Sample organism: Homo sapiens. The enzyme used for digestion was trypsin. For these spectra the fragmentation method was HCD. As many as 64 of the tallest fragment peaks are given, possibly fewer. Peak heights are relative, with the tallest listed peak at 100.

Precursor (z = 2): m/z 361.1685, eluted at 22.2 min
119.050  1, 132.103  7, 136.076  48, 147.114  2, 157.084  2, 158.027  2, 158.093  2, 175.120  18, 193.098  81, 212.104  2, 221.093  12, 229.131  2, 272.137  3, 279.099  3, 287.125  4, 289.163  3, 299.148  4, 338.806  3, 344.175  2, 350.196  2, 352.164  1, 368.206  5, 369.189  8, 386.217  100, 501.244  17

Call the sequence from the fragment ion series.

Charge 2+ and m/z 361.1685 put the neutral mass of the precursor at 720.322 Da.

Reading from the C-terminal end, the y series starts at water plus a proton (19.018):
y1 175.120: +156.102 = R
y2 289.163: +114.043 = N
y3 386.217: +97.054 = P
y4 501.244: +115.027 = D
Final y -> MH+: 220.09 = a mass that would fit G + Y

Result: <220.09>DPNR, incomplete where a mass is shown.

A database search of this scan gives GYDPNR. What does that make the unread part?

GY accounts for the 220.09 gap (calc. 220.085).
The whole peptide comes to 720.319 Da, against 720.322 measured.

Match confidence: 0.95
Peak labels: 386.217 y3; 193.098 a2; 136.076 Y immonium; 175.120 y1; 501.244 y4; 221.093 b2; 369.189 y3-17; 368.206 y3-18; 272.137 y2-17; 289.163 y2; 279.099 internal-YD; 212.104 internal-PN; 158.093 y1-17; 352.164 precursor-18^2